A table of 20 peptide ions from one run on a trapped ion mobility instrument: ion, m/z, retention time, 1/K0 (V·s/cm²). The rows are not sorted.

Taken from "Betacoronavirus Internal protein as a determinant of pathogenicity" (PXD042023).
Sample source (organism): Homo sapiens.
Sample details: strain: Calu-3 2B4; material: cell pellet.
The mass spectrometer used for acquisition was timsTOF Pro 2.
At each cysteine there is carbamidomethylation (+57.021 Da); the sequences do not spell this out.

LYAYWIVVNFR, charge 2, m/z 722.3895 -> 1/K0 1.011, RT 51.2 min
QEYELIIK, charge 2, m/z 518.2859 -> 1/K0 0.866, RT 32.7 min
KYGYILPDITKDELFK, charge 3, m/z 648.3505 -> 1/K0 0.969, RT 42.6 min
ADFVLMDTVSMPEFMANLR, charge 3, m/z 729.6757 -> 1/K0 0.970, RT 55.3 min
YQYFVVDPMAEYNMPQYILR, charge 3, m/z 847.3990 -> 1/K0 0.977, RT 53.0 min
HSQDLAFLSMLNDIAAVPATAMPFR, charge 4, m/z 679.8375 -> 1/K0 0.967, RT 56.8 min
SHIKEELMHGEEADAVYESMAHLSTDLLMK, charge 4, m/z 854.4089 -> 1/K0 1.081, RT 46.6 min
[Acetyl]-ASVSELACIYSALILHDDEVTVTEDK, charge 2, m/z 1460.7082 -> 1/K0 1.465, RT 58.4 min
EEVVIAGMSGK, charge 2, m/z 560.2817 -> 1/K0 0.856, RT 48.9 min
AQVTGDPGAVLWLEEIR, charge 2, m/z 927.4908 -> 1/K0 1.123, RT 49.4 min
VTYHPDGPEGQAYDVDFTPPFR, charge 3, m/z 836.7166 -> 1/K0 0.975, RT 41.1 min
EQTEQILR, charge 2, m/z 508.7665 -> 1/K0 0.815, RT 17.8 min
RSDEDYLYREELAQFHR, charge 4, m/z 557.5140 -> 1/K0 0.823, RT 32.1 min
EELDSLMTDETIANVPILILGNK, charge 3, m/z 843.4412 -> 1/K0 1.100, RT 55.8 min
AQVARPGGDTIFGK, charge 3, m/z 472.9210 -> 1/K0 0.799, RT 23.0 min
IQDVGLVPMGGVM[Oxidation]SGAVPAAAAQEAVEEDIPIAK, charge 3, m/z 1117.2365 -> 1/K0 1.299, RT 50.9 min
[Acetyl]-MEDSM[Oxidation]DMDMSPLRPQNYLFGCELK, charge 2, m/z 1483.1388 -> 1/K0 1.446, RT 50.9 min
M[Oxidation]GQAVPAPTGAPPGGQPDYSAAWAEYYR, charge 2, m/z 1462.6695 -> 1/K0 1.428, RT 41.9 min
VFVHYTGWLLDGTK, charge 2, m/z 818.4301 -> 1/K0 1.087, RT 41.4 min
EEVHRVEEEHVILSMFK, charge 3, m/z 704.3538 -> 1/K0 0.931, RT 35.6 min